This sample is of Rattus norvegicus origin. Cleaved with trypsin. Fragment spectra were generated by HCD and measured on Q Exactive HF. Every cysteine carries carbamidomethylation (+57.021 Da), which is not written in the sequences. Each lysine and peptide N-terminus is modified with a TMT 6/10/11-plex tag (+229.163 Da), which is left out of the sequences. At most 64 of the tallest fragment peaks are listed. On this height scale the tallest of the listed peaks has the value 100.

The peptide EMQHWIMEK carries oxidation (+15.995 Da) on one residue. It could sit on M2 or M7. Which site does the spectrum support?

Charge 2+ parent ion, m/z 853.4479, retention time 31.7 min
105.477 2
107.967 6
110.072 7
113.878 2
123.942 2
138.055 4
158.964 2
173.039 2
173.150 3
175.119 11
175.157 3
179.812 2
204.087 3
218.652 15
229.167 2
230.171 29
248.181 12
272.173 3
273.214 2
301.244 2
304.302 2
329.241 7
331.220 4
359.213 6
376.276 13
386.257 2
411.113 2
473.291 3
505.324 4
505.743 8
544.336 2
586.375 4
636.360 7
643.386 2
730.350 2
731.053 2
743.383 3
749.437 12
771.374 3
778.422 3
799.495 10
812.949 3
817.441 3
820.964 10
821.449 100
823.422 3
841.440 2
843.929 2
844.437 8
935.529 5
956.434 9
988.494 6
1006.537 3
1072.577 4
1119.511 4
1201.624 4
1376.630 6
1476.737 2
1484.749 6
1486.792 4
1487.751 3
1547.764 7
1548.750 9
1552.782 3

It is M2, and not M7, that fits y3 at 636.360, y4 at 749.437 and y5 at 935.529. The site is M2, that is, EM(ox)QHWIMEK.

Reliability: confident
Labelled peaks: 110.07 immonium H; 230.17 tag ion; 331.22 a1; 359.21 b1; 376.28 y1; 505.32 y2; 636.36 y3; 749.44 y4; 771.37 b4; 821.45 prec-CH4SO^2; 844.44 prec-H2O^2; 935.53 y5; 1006.54 b6-CH4SO; 1072.58 y6